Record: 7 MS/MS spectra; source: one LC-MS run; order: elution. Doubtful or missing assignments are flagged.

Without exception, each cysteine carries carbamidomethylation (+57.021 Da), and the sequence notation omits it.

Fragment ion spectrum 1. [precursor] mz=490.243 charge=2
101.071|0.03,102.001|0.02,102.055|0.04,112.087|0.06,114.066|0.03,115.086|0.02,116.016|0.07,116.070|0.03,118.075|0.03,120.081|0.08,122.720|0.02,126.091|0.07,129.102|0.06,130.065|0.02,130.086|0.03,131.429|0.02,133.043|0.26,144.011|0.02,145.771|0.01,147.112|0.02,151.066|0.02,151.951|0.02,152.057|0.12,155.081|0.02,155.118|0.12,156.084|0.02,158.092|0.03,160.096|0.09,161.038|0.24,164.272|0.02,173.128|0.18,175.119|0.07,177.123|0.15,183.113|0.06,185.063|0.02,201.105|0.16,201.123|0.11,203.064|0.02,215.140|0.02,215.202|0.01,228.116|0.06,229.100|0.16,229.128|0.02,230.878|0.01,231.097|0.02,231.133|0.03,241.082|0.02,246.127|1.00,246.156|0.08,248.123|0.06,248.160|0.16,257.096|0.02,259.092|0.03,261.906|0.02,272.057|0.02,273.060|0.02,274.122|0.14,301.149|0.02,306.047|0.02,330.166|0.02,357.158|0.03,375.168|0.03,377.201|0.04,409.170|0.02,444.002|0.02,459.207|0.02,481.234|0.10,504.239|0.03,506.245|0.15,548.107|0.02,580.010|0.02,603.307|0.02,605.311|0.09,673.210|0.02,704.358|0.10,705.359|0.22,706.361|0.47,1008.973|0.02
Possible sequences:
- CITVEEAR selected as M+2: favoured
Peak annotations: 246.127 = a2, 706.361 = y6 iso2, 133.043 = a1, 705.359 = y6 iso1, 274.122 = b2, 704.358 = y6, 246.156 = y2, 175.119 = y1, 112.087 = Imm-R-NH3, 102.055 = Imm-E, 375.168 = b3, 357.158 = b3-H2O, 504.239 = y4, 158.092 = y1-NH3, 603.307 = y5, 229.128 = y2-NH3, 330.166 = internal TVE, 459.207 = internal TVEE

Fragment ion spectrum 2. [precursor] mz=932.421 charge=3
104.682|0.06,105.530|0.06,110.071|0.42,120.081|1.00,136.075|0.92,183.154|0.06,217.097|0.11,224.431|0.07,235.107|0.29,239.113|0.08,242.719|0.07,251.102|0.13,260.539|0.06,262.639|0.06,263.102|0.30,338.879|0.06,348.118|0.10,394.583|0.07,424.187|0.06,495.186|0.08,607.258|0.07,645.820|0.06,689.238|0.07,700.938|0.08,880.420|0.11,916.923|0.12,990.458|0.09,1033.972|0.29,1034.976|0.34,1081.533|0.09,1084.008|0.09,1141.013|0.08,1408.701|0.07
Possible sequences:
- FDYSDVSFGNTHSQGATVTITCTER selected as M+2: probable
Peak annotations: 120.081 = Imm-F, 136.075 = Imm-Y, 110.071 = Imm-H, 263.102 = b2, 1033.972 = y19++, 235.107 = a2, 251.102 = internal YS, 916.923 = y17++, 880.420 = y7, 990.458 = y18++, 239.113 = internal TH, 1141.013 = y21++, 495.186 = b4-H2O

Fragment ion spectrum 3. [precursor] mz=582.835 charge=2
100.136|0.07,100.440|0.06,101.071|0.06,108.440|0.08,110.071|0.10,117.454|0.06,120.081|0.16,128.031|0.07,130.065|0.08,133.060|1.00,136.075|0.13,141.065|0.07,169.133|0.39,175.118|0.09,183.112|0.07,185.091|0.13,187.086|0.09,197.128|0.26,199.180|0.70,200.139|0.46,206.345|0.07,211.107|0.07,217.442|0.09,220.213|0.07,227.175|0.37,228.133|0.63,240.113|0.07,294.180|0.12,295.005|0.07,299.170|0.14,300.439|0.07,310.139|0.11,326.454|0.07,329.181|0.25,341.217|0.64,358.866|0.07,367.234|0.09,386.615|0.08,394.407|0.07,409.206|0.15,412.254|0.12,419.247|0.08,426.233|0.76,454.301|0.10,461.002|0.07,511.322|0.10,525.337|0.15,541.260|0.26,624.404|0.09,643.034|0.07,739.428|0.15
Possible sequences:
- IINIAVDPPVN: secure
Peak annotations: 133.060 = y1, 426.233 = y4, 199.180 = a2, 341.217 = b3, 228.133 = internal IN, 200.139 = internal IN-CO, 169.133 = internal PV-CO, 227.175 = b2, 197.128 = internal PV, 541.260 = y5, 329.181 = y3, 525.337 = b5, 409.206 = y4-NH3, 739.428 = b7, 299.170 = internal NIA, 294.180 = internal PPV, 412.254 = internal INIA, 310.139 = internal DPP, 454.301 = b4, 624.404 = b6

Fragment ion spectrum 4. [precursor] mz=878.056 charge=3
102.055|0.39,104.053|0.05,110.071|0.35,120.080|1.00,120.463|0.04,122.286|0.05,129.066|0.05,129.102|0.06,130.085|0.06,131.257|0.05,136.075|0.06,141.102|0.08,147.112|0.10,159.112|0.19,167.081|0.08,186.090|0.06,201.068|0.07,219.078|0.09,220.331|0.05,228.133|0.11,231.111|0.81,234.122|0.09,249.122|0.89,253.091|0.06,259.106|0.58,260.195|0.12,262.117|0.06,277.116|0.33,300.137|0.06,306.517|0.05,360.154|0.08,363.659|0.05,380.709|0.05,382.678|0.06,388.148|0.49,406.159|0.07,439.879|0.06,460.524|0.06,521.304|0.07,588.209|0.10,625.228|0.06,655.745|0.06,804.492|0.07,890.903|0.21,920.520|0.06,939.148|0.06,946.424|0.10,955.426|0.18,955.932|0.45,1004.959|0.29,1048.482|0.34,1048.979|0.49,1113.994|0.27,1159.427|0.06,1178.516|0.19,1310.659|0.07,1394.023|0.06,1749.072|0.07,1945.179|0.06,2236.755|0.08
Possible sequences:
- EFEMSVECSSHDSSTN(+0.98)GIINFIK: favoured
Peak annotations: 120.080 = Imm-F, 249.122 = a2, 259.106 = b2-H2O, 388.148 = b3-H2O, 1048.979 = y19++ iso1, 102.055 = a1, 110.071 = Imm-H, 1048.482 = y19++, 277.116 = b2, 1004.959 = y18++, 1113.994 = y20++, 890.903 = y16++, 1178.516 = y21++, 955.426 = y17++, 260.195 = y2, 228.133 = internal IN, 147.112 = y1, 946.424 = y17-H2O++, 219.078 = internal MS, 234.122 = internal NF-CO, 521.304 = y4, 804.492 = y7, 406.159 = b3, 201.068 = internal MS-H2O, 129.102 = y1-H2O, 253.091 = internal HD, 262.117 = internal NF, 130.085 = y1-NH3, 104.053 = Imm-M

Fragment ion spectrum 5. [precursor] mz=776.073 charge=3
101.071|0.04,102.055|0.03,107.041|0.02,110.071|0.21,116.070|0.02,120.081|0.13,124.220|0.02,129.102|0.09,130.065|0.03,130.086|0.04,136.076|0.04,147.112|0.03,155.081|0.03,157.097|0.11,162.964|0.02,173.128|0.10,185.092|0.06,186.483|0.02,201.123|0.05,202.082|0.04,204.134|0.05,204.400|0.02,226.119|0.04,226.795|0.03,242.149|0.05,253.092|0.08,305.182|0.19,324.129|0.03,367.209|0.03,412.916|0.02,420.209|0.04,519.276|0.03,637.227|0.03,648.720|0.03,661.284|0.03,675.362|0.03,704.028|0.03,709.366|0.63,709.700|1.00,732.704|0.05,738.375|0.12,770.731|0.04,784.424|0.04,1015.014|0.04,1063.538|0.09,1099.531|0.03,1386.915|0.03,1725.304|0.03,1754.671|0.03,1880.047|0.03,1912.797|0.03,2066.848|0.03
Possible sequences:
- ISPSNNFLQLIADHTGVVDTGK: probable
Peak annotations: 709.700 = y20+++ iso1, 709.366 = y20+++, 110.071 = Imm-H, 305.182 = y3, 120.081 = Imm-F, 738.375 = y21+++, 173.128 = a2, 1063.538 = y20++, 129.102 = y1-H2O, 201.123 = b2, 204.134 = y2, 420.209 = y4, 101.071 = Imm-Q, 1015.014 = y19++, 130.086 = y1-NH3, 324.129 = internal ADH, 675.362 = y7, 519.276 = y5, 147.112 = y1, 1099.531 = y11

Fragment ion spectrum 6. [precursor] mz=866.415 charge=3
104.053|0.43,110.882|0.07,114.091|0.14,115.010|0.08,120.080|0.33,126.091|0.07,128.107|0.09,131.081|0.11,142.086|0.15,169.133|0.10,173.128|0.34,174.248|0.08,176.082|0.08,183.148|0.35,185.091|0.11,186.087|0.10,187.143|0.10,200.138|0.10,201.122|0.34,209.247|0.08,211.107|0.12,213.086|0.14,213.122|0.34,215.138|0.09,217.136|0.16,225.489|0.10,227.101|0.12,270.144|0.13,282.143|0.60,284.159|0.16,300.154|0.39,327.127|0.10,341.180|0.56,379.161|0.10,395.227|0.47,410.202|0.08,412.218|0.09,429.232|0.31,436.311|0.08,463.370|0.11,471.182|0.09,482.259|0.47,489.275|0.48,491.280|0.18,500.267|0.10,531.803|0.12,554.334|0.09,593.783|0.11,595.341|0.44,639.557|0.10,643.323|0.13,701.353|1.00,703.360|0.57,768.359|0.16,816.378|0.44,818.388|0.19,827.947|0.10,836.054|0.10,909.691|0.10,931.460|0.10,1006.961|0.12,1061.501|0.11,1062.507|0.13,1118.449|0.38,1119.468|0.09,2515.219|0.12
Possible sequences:
- VTLDVDPESTFSMIMIDPDNLSR selected as M+2: probable
Peak annotations: 701.353 = y6, 489.275 = y4, 816.378 = y7, 104.053 = Imm-M, 173.128 = a2, 201.122 = b2, 120.080 = Imm-F, 429.232 = b4, 643.323 = b6, 327.127 = internal PDN

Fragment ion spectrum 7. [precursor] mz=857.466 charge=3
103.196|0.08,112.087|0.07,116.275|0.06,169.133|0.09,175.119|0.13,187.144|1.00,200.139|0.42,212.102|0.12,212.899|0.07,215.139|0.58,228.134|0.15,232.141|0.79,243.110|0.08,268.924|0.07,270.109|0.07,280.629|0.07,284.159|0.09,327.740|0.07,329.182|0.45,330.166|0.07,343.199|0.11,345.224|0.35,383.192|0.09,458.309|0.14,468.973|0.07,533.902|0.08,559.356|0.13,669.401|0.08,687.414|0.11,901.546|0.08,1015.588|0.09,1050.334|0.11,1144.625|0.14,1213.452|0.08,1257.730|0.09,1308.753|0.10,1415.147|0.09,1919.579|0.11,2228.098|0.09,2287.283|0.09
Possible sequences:
- TINIGETLDINQLENTLQTLIGR selected as M+1: secure
Peak annotations: 187.144 = a2, 232.141 = y2, 215.139 = b2, 329.182 = b3, 200.139 = internal IN-CO, 345.224 = y3, 228.134 = internal IN, 1144.625 = y10, 458.309 = y4, 175.119 = y1, 559.356 = y5, 343.199 = internal TLQ, 687.414 = y6, 1015.588 = y9, 901.546 = y8, 669.401 = y6-H2O, 243.110 = internal NQ, 112.087 = Imm-R-NH3, 330.166 = internal TLD

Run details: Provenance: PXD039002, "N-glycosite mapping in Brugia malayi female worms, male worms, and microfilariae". Sampled organism(s): Brugia malayi. Experimental condition: material: whole worms; time: adult female; treatment: PNGase F deglycosylation in 18O water; extract: total tryptic peptides (no enrichment). Digestion was done with trypsin. Instrument: Q Exactive (fragmentation by HCD).